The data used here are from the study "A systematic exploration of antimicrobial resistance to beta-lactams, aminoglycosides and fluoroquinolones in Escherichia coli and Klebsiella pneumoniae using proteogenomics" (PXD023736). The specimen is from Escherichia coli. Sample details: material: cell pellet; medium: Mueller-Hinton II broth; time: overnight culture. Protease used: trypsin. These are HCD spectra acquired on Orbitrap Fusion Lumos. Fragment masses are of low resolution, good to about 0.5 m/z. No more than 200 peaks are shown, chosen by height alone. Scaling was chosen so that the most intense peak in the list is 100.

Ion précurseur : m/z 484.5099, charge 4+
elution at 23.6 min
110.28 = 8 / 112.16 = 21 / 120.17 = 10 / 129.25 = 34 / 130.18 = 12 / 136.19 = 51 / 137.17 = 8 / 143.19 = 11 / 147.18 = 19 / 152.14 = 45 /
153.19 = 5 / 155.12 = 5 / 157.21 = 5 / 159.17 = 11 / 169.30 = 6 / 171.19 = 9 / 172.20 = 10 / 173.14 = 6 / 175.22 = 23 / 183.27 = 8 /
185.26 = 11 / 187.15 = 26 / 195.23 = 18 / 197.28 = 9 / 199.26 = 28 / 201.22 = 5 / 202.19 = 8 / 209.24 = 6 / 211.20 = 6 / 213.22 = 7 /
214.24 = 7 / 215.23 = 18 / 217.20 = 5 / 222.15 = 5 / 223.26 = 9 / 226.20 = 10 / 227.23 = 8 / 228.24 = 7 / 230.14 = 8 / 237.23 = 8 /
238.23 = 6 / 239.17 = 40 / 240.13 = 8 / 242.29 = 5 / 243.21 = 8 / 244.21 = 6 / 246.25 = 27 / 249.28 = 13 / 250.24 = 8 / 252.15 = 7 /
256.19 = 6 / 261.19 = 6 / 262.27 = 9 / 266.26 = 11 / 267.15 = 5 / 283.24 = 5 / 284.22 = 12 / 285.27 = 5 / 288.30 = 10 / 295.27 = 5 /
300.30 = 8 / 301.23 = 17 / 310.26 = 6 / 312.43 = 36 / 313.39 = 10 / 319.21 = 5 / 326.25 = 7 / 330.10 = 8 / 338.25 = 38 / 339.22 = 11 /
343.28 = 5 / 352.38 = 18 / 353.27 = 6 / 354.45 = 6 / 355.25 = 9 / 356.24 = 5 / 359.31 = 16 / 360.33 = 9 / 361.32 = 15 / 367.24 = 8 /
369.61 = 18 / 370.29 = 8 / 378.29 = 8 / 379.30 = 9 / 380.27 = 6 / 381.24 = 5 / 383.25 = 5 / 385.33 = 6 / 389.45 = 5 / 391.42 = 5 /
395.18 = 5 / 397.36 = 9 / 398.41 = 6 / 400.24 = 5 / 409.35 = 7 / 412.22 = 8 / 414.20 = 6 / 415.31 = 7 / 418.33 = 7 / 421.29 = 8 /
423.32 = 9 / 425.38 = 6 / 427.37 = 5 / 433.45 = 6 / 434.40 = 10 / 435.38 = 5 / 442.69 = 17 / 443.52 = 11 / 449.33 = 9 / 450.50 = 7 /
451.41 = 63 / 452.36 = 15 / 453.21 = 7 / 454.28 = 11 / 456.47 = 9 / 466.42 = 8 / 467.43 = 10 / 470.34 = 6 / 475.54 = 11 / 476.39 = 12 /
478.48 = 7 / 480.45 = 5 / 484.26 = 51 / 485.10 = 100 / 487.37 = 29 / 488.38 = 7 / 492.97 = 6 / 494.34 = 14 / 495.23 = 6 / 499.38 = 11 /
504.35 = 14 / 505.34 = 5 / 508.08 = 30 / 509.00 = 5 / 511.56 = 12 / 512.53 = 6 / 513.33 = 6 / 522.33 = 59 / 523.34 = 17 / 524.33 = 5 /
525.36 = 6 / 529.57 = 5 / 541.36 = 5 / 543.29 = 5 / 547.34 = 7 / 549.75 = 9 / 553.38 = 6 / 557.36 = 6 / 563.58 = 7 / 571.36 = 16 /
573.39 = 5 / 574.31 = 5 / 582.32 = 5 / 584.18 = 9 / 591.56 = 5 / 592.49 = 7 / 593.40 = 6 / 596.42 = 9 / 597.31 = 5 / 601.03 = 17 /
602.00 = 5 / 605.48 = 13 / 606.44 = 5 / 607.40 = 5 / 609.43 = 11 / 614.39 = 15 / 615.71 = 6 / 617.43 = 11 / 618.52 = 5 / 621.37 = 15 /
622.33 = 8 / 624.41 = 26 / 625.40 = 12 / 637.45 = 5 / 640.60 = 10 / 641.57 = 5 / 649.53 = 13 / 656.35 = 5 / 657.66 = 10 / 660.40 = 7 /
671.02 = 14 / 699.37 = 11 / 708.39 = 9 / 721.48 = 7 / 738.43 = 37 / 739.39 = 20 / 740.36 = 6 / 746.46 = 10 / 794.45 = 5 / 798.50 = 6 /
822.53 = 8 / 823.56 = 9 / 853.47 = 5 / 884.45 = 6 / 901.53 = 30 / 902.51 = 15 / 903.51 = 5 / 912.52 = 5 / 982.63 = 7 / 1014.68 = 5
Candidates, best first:
  THVLAVNGEIYNHQALR [firm]
Formula: C85H135N27O25
Source protein: Asparagine synthetase B [glutamine-hydrolyzing] (asnB, P22106)
Residues: 69-85
Organism: Escherichia coli
Precursor neutral mass: 1934.010 Da
Stretches of unproven order: T1-H2, L4-A5, G8-E9
Peak identities: y1 175.22, y2 288.30, y3 359.31, y4 487.37, y5 624.41, y6 738.43, y7 901.53, y8 1014.68, y8^2 508.08, y10^2 601.03, b2 239.17, b3 338.25, b5 522.33, b6 621.37, b12^2 656.35, b5-18 504.35, a2 211.20, a3 310.26, b4 or y7^2 451.41, Y immonium 136.19, y4 iso1 488.38, b5-18 iso1 505.34, b5 iso1 523.34, b6 iso1 622.33, y5 iso1 625.40, y6 iso1 739.39, y7 iso1 902.51